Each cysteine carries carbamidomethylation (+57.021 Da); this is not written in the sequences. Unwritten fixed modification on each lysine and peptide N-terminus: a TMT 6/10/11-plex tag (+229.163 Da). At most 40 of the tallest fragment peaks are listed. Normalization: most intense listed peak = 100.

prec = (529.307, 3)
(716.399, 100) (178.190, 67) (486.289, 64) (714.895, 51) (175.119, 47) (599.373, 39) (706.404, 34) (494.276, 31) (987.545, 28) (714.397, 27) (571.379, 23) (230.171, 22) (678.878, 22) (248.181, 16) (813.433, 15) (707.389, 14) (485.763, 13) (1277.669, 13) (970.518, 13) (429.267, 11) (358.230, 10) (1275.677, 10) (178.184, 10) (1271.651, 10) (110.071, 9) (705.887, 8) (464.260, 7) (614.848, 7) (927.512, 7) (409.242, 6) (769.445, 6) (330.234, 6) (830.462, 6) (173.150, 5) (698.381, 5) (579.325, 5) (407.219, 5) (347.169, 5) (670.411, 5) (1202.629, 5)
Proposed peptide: GAAGLP[Oxidation]GP[Oxidation]KGDR
Confidence: 75%
Measured neutral mass: 1584.899 Da
Identified fragments:
m/z 175.119: y1
m/z 230.171: cleaved tag
m/z 330.234: a2
m/z 347.169: y3
m/z 358.230: b2
m/z 409.242: y5++
m/z 429.267: b3
m/z 485.763: y7-NH3++
m/z 486.289: b4
m/z 494.276: y7++
m/z 571.379: a5
m/z 579.325: y9++
m/z 599.373: b5
m/z 614.848: y10++
m/z 706.404: b11++
m/z 769.445: b7
m/z 813.433: internal P[Oxidation]GP[Oxidation]KGD
m/z 970.518: y7-NH3
m/z 987.545: y7

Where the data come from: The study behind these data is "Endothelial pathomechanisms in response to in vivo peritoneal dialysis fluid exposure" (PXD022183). Species: Homo sapiens. Digested with trypsin. The spectra come from Q Exactive, and fragmentation was by HCD.